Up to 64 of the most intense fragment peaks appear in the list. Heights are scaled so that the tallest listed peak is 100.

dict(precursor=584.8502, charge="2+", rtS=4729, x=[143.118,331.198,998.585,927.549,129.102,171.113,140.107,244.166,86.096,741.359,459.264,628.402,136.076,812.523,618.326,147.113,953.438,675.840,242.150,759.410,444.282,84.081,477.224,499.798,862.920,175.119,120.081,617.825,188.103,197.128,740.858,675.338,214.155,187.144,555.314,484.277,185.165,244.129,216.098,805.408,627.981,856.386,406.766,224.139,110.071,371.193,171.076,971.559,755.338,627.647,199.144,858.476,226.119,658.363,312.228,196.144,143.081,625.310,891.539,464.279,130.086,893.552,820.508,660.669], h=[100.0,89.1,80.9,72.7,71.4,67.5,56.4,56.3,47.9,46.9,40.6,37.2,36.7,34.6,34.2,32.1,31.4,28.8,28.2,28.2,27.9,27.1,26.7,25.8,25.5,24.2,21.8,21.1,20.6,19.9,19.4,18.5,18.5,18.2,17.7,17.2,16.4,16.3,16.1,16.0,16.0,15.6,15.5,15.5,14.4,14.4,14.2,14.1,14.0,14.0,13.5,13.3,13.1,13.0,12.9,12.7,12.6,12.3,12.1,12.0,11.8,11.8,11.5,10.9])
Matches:
1. GLADK[+56.0262]K[+56.0262]ISPK - 90%
Mods: propionylation on K5 and propionylation on K6
Elemental formula: C53H93N13O16
Monoisotopic mass: 1167.6863 Da
Mass error: -0.4 ppm
Bond coverage: 8 of 9
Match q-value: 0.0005
Protein match: Trifunctional enzyme subunit alpha, mitochondrial (HADHA, P40939)
Protein positions: 250-259
Species: Homo sapiens
Neutral mass: 1167.686 Da
Order not shown by the fragments: G1-L2
Ions assigned:
84.081 immonium K-NH3
86.096 immonium L/I
129.102 y1-H2O
130.086 y1-NH3
143.118 a2
147.113 y1
171.113 b2
214.155 a3
224.139 b3-H2O
242.150 b3
244.166 y2
331.198 y3
371.193 internal-ADK[+56.0262]
406.766 y6^2+
444.282 y4
464.279 y7^2+
484.277 internal-DK[+56.0262]K[+56.0262]
499.798 y8^2+
555.314 internal-ADK[+56.0262]K[+56.0262]
628.402 y5
812.523 y6
927.549 y7
998.585 y8

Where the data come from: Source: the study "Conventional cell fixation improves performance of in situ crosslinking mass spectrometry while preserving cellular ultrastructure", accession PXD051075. Organisms in this study: Escherichia coli and Homo sapiens. The sample: strain: A549; material: cells; treatment: 4% formaldehyde fixation; dose: 1 mM labeling reagent; time: 30 min labeling; medium: Ham's F-12K with 10% FBS. Protease for the digest: trypsin. The instrument in this experiment was Orbitrap Eclipse; ions were fragmented by HCD.